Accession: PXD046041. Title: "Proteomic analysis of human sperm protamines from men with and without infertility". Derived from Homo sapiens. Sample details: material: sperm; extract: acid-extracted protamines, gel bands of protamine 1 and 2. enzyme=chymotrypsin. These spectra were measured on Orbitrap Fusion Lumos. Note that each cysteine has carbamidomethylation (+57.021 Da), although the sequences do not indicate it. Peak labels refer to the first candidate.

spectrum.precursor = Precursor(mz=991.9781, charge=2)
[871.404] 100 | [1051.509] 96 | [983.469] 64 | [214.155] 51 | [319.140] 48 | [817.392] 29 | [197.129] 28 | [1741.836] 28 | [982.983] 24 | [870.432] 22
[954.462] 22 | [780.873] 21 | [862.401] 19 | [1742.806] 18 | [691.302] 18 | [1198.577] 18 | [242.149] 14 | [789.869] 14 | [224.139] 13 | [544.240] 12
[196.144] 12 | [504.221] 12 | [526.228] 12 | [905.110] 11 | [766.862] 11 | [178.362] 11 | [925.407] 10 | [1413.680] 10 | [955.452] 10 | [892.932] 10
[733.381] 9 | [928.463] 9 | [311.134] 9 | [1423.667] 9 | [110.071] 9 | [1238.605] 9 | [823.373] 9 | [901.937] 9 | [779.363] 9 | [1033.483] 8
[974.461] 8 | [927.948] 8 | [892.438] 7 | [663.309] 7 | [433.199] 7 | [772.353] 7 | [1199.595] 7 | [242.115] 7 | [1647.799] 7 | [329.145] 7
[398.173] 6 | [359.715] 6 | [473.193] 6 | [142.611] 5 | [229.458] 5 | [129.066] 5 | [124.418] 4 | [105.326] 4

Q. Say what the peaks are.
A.
- 319.140: y2 +HY
- 504.221: y4 +GQ
- 817.392: y7 +GQK
- 954.462: y8 +H
- 1051.509: y9 +P
- 1198.577: y10 +F
- 1413.680: y12 +SQ
- 779.363: y14 2+ +GS
- 871.404: y16 2+ +PS
- 927.948: y17 2+ +L
- 242.149: b2 +QL
- 862.401: y16-H2O 2+
- 224.139: b2-H2O
- 1647.799: b16-NH3
- 892.438: b17-H2O 2+
- 892.932: b17-NH3 2+
- 214.155: a2
- 982.983: parent-H2O 2+
- 983.469: parent-NH3 2+
- 242.115: internal PSG
- 329.145: internal PSGS
- 544.240: internal PSGSSQ
- 110.071: immonium H

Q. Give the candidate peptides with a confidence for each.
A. QLPSGSSQFPHGQKGQHY, probability 0.99

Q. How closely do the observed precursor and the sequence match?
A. Calculated m/z 991.9770 implies an error of +1.1 ppm.

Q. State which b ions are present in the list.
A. b2.

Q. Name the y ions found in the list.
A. y2, y4, y7, y8, y9, y10, y12, y14, y16 and y17.

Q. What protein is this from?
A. Semenogelin-2 (SEMG2, Q02383), residues 31 to 48.